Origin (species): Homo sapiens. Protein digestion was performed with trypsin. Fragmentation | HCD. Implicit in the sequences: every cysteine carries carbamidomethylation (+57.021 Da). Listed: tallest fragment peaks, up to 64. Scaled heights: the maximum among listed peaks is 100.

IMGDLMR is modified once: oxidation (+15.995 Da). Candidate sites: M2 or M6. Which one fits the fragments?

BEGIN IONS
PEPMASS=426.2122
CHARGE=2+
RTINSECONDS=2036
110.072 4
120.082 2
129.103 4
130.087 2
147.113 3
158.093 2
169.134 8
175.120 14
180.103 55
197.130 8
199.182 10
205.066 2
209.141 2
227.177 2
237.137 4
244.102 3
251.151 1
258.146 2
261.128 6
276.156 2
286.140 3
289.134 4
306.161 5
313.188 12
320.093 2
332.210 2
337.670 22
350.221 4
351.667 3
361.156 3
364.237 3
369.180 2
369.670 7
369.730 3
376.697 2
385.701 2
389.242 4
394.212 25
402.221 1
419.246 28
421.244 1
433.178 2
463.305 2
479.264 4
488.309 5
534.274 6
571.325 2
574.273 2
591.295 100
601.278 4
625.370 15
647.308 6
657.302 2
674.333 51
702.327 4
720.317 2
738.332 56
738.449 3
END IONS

Putting the modification on M2 matches b2+ at 261.128, y3+ at 419.246 and y5+ at 591.295; putting it on M6 does not. Result: site M2, IM(+15.99)GDLMR.

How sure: firm
Peak assignments:
ion	m/z
y1-NH3+	158.093
y1+	175.120
b2-CH4SO+	197.130
M(+15.99)G internal	205.066
b2+	261.128
GDL internal	286.140
y2-NH3+	289.134
y2+	306.161
M(+15.99)GD internal	320.093
y6-CH4SO++	337.670
y6-NH3++	361.156
b4-CH4SO+	369.180
y6++	369.670
precursor-CH4SO++	394.212
y3-NH3+	402.221
y3+	419.246
b4+	433.178
y4+	534.274
y5-NH3+	574.273
y5+	591.295
y6-CH4SO+	674.333
y6-H2O+	720.317
y6+	738.332